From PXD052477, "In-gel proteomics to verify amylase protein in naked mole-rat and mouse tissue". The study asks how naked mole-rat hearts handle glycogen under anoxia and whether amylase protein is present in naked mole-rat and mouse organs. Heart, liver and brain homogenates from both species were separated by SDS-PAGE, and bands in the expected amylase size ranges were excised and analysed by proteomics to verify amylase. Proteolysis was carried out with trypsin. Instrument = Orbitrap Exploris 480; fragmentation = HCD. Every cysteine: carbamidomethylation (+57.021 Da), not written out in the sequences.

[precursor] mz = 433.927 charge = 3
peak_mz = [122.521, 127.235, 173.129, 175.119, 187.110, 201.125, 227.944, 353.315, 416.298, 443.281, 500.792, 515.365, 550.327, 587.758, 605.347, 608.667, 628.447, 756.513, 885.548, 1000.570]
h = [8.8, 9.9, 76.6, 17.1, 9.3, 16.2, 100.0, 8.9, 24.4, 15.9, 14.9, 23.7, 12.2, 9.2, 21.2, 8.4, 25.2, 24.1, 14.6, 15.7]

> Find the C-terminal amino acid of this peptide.
Arginine, R.

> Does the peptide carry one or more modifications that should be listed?
No, none.

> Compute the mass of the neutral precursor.
Evaluating 3 × (m/z − 1.00728) gives 1298.759 Da.

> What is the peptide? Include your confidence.
SIVDEQLVLKR - 99%

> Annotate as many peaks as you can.
* 175.119 = y1
* 416.298 = y3
* 515.365 = y4
* 628.447 = y5
* 756.513 = y6
* 885.548 = y7
* 443.281 = y7²⁺
* 1000.570 = y8
* 500.792 = y8²⁺
* 550.327 = y9²⁺
* 201.125 = b2
* 173.129 = a2

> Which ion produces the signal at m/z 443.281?
What appears at m/z 443.281 is y7²⁺, namely the last 7 residues (EQLVLKR), charge 2+.